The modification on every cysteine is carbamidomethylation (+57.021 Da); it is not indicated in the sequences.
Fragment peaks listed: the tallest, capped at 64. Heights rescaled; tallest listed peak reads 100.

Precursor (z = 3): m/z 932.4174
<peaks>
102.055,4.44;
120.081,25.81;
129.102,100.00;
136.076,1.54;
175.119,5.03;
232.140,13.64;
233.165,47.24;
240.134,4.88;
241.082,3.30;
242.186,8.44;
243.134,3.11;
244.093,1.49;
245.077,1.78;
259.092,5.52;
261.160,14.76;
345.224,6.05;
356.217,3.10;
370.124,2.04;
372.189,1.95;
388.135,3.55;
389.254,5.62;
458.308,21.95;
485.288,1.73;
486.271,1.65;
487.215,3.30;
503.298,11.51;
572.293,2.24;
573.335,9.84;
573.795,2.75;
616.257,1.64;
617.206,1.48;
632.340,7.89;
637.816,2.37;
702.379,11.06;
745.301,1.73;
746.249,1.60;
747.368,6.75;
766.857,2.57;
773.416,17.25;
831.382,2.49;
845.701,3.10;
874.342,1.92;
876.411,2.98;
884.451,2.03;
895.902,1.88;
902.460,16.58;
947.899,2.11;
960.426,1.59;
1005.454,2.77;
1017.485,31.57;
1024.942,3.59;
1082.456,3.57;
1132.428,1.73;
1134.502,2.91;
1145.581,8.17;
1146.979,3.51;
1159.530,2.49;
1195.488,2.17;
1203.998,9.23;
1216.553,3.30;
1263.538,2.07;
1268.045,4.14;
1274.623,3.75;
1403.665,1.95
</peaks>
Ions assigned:
m/z 233.165: a2
m/z 1017.485: y9
m/z 120.081: immonium F
m/z 458.308: y4
m/z 773.416: y7
m/z 902.460: y8
m/z 261.160: b2
m/z 232.140: y2
m/z 503.298: b4
m/z 702.379: y6
m/z 573.335: y5
m/z 1203.998: y20++
m/z 242.186: int LK
m/z 1145.581: y10
m/z 632.340: b5
m/z 747.368: b6
m/z 345.224: y3
m/z 389.254: b3
m/z 259.092: int EE
m/z 175.119: y1
m/z 102.055: immonium E
m/z 1268.045: y21++
m/z 1274.623: y11
m/z 1024.942: y17++
m/z 1082.456: y18++
m/z 388.135: int EEE
m/z 1146.979: y19++
m/z 241.082: int EE-H2O
m/z 487.215: int KNED
m/z 845.701: y21+++
m/z 876.411: b7
m/z 1134.502: b9
m/z 1005.454: b8
m/z 766.857: y13++
m/z 831.382: y14++
m/z 637.816: y11++
m/z 1195.488: y20-NH3++
m/z 1263.538: b10
m/z 370.124: int EEE-H2O
m/z 884.451: y8-H2O
m/z 1403.665: y12
m/z 372.189: int KNE
m/z 895.902: y15++
m/z 245.077: int ED
m/z 485.288: b4-H2O
m/z 486.271: b4-NH3
m/z 960.426: y16++
m/z 244.093: int NE
Call: FLKNEDEEEEEEEKDEAEDLLGR
Assignment confidence: firm
Alternative assignments: n/a
Calculated mass: 2794.2305 Da
Matched intensity: 73%
Bond coverage: 21 of 22
Source protein: FACT complex subunit SPT16 (SUPT16H, Q9Y5B9)
Residues: 431-453
Precursor neutral mass: 2794.230 Da
Order not fixed by the main ion series: F1-L2

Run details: The sample was obtained from Homo sapiens. The peptide ions were fragmented by HCD.